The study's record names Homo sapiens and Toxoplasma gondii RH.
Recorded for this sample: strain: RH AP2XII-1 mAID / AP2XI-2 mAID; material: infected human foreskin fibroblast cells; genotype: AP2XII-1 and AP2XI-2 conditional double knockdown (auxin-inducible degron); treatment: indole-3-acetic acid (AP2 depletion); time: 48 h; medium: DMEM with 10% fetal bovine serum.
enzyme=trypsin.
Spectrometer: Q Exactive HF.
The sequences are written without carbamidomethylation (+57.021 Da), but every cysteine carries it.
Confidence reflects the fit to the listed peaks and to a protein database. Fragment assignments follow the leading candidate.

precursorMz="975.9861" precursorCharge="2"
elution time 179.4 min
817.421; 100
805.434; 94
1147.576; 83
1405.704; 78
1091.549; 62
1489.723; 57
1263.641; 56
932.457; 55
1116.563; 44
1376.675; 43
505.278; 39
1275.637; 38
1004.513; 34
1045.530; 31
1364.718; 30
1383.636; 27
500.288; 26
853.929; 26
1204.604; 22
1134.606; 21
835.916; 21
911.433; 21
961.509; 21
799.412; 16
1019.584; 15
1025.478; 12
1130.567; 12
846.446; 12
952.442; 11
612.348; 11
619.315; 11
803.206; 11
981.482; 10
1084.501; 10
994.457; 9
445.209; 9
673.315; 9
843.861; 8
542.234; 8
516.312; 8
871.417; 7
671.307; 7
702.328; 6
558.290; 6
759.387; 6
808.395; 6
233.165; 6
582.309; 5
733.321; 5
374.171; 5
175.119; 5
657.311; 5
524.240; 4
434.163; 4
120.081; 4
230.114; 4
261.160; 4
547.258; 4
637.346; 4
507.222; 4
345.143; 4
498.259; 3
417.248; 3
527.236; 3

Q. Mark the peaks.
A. 505.278 y4 | 619.315 y5 | 817.421 y7 | 932.457 y8 | 1045.530 y9 | 1116.563 y10 | 1263.641 y11 | 1489.723 y13 | 261.160 b2 | 799.412 y7-H2O | 445.209 b4-NH3 | 671.307 b6-NH3 | 233.165 a2 | 374.171 internal PEF | 558.290 internal PEFAI | 673.315 internal PEFAID | 120.081 imm F

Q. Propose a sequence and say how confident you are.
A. LFSNPEFAIDPTNPNFK (prob. 99%)
Looks chimeric with: LPFFDESGTVASSTLTQGEGVPAHPVER, charge 3, m/z 976.82; its peaks: 175.119 y1 | 637.346 y5 | 805.434 y7 | 994.457 b9 | 1275.637 y12